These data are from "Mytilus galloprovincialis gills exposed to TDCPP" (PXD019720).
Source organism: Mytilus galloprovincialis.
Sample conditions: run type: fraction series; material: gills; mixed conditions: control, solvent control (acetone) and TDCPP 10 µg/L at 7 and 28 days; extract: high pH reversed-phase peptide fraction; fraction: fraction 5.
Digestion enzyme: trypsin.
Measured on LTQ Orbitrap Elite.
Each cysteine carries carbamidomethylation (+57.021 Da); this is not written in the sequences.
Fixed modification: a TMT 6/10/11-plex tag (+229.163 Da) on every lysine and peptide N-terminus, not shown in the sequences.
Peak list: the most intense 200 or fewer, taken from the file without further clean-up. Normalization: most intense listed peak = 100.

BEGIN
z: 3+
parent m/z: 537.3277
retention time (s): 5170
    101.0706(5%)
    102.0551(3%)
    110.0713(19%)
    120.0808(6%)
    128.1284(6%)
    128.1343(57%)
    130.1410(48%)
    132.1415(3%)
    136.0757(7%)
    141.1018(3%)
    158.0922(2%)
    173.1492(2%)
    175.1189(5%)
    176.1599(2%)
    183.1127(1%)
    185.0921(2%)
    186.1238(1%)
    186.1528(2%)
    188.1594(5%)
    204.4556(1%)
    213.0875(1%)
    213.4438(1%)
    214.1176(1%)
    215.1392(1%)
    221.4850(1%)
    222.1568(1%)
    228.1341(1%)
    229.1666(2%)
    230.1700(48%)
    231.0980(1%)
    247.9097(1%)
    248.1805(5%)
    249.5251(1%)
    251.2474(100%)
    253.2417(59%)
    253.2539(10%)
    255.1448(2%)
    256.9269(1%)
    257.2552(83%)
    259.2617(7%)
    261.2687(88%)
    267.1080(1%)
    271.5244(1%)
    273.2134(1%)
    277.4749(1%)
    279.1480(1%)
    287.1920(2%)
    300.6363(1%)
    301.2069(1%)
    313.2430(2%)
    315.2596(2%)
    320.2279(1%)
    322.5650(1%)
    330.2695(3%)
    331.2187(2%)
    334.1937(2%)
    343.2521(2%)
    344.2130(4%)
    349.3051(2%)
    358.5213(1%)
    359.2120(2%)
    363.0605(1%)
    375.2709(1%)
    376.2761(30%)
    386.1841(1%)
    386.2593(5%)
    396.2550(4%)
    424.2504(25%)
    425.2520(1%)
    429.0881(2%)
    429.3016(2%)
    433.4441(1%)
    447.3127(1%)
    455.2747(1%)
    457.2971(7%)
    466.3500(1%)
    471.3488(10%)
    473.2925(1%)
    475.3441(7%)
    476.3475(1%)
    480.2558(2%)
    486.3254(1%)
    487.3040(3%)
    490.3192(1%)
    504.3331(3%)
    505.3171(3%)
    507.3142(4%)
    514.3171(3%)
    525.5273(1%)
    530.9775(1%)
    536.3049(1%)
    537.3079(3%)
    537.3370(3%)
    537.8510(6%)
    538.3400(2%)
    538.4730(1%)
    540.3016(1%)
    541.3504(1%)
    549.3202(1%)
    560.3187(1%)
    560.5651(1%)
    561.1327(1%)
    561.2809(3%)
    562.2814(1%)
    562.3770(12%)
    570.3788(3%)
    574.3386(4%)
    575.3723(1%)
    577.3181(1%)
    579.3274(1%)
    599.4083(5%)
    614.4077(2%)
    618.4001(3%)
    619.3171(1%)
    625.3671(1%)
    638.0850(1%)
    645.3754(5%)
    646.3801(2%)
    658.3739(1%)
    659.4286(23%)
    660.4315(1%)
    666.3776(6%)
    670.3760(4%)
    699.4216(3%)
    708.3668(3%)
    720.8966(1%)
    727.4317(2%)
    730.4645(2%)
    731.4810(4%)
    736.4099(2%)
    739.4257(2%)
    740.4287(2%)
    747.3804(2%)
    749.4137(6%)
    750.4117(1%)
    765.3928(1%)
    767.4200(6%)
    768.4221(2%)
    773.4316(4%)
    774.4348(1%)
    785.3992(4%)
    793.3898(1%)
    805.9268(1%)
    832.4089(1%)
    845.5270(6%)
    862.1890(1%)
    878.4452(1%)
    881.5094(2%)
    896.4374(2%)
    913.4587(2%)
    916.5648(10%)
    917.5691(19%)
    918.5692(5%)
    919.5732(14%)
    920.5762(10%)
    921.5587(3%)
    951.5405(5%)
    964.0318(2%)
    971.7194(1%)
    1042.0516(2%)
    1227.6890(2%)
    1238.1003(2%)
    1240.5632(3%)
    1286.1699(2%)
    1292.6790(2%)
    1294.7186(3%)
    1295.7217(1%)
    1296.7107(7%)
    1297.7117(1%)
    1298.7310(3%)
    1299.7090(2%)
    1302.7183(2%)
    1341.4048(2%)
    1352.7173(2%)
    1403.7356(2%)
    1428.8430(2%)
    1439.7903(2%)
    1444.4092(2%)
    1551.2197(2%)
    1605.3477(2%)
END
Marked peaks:
ion	m/z
y1	376.2761
y2	475.3441
y3	562.3770
y4	659.4286
y5	730.4645
b1	287.1920
b2	424.2504
b4	666.3776
b5	767.4200
b7	951.5405
b5-H2O	749.4137
a2	396.2550
a5	739.4257
imm E	102.0551
imm H	110.0713
whole tag	230.1700
tag reporter	128.1284
tag reporter	128.1343
tag reporter	130.1410
b2 iso1	425.2520
y2 iso1	476.3475
y4 iso1	660.4315
a5 iso1	740.4287
b5-H2O iso1	750.4117
b5 iso1	768.4221
Proposed sequence: GHIETLAPSVK
Probability: 99%
Modified residues: only the fixed ones | Calculated monoisotopic mass: 1608.9605 Da | Error: +0.5 ppm | Explained intensity: 31% | Bond coverage: 9 of 10 | Species: Mytilus galloprovincialis | Neutral mass: 1608.961 Da | Residues the ladder does not order: I3-E4